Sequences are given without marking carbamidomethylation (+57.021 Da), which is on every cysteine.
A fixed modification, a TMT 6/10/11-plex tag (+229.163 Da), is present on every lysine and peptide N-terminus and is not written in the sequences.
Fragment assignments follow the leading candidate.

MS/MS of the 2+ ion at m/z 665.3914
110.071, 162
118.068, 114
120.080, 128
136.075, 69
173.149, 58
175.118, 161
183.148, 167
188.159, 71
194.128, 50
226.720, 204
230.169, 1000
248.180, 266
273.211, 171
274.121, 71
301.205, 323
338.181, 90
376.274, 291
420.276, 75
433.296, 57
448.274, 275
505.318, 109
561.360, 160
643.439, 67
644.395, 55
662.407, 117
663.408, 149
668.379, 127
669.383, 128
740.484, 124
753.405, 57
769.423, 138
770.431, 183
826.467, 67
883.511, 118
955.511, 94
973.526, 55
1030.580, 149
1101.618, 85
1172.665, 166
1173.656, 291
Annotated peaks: y1 +K = 376.274, y2 +E = 505.318, y3 +Y = 668.379, y4 +T = 769.423, b1 +A = 301.205, b2 +F = 448.274, b3 +L = 561.360, b4 +T = 662.407, b4-H2O = 644.395, a1 = 273.211, a2 = 420.276, imm F = 120.080, imm Y = 136.075, tag ion = 230.169
Plausible peptides:
#1 AFLTYEK 0.99
Formula: C58[13C]8H102N10[15N]2O16; Precursor error: -4.8 ppm; Share of listed intensity explained: 49%; Cleavages seen: 6 of 6; Neutral mass: 1328.768 Da

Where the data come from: Material from Arabidopsis thaliana was analysed. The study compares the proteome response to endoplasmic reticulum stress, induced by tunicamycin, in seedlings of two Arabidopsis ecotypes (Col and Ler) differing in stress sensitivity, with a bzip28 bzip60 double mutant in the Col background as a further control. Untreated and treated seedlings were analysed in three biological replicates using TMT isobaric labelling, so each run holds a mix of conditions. Experimental condition: material: whole seedlings. Enzymatic digestion was performed using trypsin. How were the spectra acquired? On Q Exactive, using HCD.